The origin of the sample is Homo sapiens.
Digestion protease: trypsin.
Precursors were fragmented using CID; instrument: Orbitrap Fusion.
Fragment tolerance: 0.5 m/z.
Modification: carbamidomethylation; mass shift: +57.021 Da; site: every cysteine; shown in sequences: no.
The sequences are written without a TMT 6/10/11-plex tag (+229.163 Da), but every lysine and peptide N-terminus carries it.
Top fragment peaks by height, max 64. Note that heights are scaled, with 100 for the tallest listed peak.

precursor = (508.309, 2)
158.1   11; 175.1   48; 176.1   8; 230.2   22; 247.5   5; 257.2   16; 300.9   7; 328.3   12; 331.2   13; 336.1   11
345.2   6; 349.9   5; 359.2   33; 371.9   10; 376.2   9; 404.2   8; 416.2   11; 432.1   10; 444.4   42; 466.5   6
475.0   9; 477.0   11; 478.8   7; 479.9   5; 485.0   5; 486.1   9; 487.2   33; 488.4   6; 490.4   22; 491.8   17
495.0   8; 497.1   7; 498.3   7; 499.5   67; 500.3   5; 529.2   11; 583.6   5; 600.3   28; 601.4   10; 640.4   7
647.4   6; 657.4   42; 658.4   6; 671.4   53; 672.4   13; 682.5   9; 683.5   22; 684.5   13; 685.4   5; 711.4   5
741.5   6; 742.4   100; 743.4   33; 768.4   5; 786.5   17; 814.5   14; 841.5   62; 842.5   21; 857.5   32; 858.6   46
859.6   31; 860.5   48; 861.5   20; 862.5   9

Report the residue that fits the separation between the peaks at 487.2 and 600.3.
Gap of 113.1 observed, consistent with residue mass 113.1 for leucine or isoleucine (L/I).

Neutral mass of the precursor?
The neutral mass is 1014.603 Da, from (m/z − 1.00728) × 2.

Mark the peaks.
y1-NH3 (158.1) | y1 (175.1) | y2-NH3 (257.2) | y3-NH3 (328.3) | a1 (331.2) | y3 (345.2) | b1 (359.2) | y4 (416.2) | b2 (487.2) | b2+i (488.4) | precursor-H2O²⁺ (499.5) | y5 (529.2) | b3 (600.3) | b3+i (601.4) | y6-NH3 (640.4) | y6 (657.4) | y6+i (658.4) | b4 (671.4) | b4+i (672.4) | b5 (742.4) | b5+i (743.4) | b6 (841.5) | b6+i (842.5)

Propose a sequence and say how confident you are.
EQLAAVR
Certainty: 85%
Also possible: none

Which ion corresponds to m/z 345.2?
The signal at m/z 345.2 is annotated y3: the last 3 residues (AVR), charge 1+.

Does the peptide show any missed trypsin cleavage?
No site was missed.

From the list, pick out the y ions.
y1, y3, y4, y5 and y6.

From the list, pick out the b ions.
b1, b2, b3, b4, b5 and b6.